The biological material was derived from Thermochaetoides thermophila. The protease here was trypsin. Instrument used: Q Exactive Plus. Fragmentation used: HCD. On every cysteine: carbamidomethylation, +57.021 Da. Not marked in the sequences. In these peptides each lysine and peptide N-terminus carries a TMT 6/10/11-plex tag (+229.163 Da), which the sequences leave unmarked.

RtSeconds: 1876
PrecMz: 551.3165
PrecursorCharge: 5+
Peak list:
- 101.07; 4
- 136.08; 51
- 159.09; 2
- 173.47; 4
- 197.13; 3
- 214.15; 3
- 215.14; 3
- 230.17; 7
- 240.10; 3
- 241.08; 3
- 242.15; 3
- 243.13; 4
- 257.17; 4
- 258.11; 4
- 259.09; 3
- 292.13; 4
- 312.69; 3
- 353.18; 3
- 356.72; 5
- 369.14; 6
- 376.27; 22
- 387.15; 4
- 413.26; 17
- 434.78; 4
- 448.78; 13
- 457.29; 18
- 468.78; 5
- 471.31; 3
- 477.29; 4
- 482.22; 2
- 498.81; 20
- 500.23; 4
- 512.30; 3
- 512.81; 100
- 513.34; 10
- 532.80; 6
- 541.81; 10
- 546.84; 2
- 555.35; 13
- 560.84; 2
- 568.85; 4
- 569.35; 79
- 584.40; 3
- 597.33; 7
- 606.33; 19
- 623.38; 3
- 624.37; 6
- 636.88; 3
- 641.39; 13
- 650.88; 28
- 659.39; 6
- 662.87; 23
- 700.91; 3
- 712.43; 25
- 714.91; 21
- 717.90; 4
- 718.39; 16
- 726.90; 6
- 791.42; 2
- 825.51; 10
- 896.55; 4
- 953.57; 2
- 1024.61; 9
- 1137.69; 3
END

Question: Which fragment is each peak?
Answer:
376.27	y1 +K
513.34	y2 +H
257.17	y2(2+)
641.39	y3 +Q
712.43	y4 +A
356.72	y4(2+)
953.57	y6 +QL
477.29	y6(2+)
541.81	y7(2+) +E
606.33	y8(2+) +E
662.87	y9(2+) +L
726.90	y10(2+) +Q
825.51	b5
413.26	b5(2+)
896.55	b6 +A
448.78	b6(2+)
1024.61	b7 +Q
512.81	b7(2+)
1137.69	b8 +L
569.35	b8(2+)
650.88	b9(2+) +Y
714.91	b10(2+) +Q
623.38	y3-18
624.37	y3-17
312.69	y3-17(2+)
468.78	y6-17(2+)
532.80	y7-18(2+)
597.33	y8-18(2+)
717.90	y10-18(2+)
718.39	y10-17(2+)
560.84	b8-17(2+)
197.13	internal-TL-18
214.15	internal-LQ-28
215.14	internal-TL
240.10	internal-EQ-18
241.08	internal-EE-18
242.15	internal-LQ
243.13	internal-LE
258.11	internal-EQ
259.09	internal-EE
292.13	internal-YQ
369.14	internal-EEQ-18
387.15	internal-EEQ
500.23	internal-QLEE
101.07	immonium Q
136.08	immonium Y
230.17	cleaved tag

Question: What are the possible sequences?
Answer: {"RPTLQAQLYQLEEQLAQHK": "99%"}

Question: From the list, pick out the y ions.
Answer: y1, y2, y3, y4, y6, y7, y8, y9 and y10.

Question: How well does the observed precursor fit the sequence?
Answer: The deviation from the calculated m/z of 551.3160 is +0.9 ppm.

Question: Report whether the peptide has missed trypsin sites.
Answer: There are none.